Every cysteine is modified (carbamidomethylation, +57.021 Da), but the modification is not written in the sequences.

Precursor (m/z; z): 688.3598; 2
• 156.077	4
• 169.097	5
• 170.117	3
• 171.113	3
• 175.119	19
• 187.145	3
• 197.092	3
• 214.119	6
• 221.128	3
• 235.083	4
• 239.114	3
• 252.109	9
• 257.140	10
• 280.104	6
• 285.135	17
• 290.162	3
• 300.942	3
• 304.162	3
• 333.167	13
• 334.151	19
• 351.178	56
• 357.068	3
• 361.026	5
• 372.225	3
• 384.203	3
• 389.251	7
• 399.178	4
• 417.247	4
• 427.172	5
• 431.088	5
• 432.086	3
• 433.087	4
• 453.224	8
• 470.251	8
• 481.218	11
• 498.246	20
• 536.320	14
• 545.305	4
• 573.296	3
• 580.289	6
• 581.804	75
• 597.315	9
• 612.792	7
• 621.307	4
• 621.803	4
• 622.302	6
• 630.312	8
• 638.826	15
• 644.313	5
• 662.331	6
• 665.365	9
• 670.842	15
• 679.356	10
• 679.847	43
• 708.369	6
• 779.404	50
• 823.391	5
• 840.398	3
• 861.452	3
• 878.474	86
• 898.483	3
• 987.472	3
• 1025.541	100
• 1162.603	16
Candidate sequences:
* VNHFVNEFK(+86.04)R: 90%
Mods: hydroxyisobutyrylation on K9
Error: +0.4 ppm
Backbone bonds with an ion: 9 of 9
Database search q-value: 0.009
Residues the ladder does not order: none
What each peak is:
• 156.077	4 [n/a]
• 169.097	5 [n/a]
• 170.117	3 [n/a]
• 171.113	3 [n/a]
• 175.119	19 [y1]
• 187.145	3 [n/a]
• 197.092	3 [b2-NH3]
• 214.119	6 [b2]
• 221.128	3 [n/a]
• 235.083	4 [n/a]
• 239.114	3 [n/a]
• 252.109	9 [int(NH)]
• 257.140	10 [int(HF-CO)]
• 280.104	6 [n/a]
• 285.135	17 [int(HF)]
• 290.162	3 [n/a]
• 300.942	3 [n/a]
• 304.162	3 [n/a]
• 333.167	13 [b3-H2O]
• 334.151	19 [b3-NH3]
• 351.178	56 [b3]
• 357.068	3 [n/a]
• 361.026	5 [n/a]
• 372.225	3 [y2-NH3]
• 384.203	3 [int(HFV)]
• 389.251	7 [y2]
• 399.178	4 [int(NHF)]
• 417.247	4 [n/a]
• 427.172	5 [n/a]
• 431.088	5 [n/a]
• 432.086	3 [n/a]
• 433.087	4 [n/a]
• 453.224	8 [n/a]
• 470.251	8 [a4]
• 481.218	11 [b4-NH3]
• 498.246	20 [b4]
• 536.320	14 [y3]
• 545.305	4 [n/a]
• 573.296	3 [y8-NH3++]
• 580.289	6 [b5-NH3]
• 581.804	75 [y8++]
• 597.315	9 [b5]
• 612.792	7 [n/a]
• 621.307	4 [n/a]
• 621.803	4 [n/a]
• 622.302	6 [n/a]
• 630.312	8 [y9-NH3++]
• 638.826	15 [y9++]
• 644.313	5 [n/a]
• 662.331	6 [n/a]
• 665.365	9 [y4]
• 670.842	15 [n/a]
• 679.356	10 [p-H2O++]
• 679.847	43 [p-NH3++]
• 708.369	6 [n/a]
• 779.404	50 [y5]
• 823.391	5 [n/a]
• 840.398	3 [b7]
• 861.452	3 [y6-NH3]
• 878.474	86 [y6]
• 898.483	3 [n/a]
• 987.472	3 [b8]
• 1025.541	100 [y7]
• 1162.603	16 [y8]

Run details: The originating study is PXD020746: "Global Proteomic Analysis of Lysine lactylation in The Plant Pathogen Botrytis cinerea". Sample details: organism: Botrytis cinerea; strain: B05.10; material: mycelium; genotype: wild type; medium: YEPD; extract: anti-lactyllysine enriched tryptic peptides. The protease here was trypsin. Fragment spectra were generated by HCD and measured on Q Exactive HF.